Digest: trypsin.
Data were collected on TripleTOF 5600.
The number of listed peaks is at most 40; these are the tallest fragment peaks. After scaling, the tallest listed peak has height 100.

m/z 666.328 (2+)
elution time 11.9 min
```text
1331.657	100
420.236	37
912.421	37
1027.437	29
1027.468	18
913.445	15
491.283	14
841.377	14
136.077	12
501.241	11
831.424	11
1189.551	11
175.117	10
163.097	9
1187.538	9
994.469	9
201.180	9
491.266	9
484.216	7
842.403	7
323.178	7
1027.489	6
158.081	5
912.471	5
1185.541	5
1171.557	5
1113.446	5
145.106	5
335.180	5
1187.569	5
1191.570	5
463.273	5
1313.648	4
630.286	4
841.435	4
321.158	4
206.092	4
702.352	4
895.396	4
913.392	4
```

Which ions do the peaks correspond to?
immonium Y (136.077); y1 (175.117); y2-17 (321.158); b1 (420.236); a2 (463.273); y3-17 (484.216); b2 (491.283); y3 (501.241); y4 (630.286); b5 (831.424); y6 (841.377); y7-17 (895.396); y7 (912.421); b6 (994.469)

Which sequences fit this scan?
[iTRAQ8plex]-DAPNEYYR [high, 99%]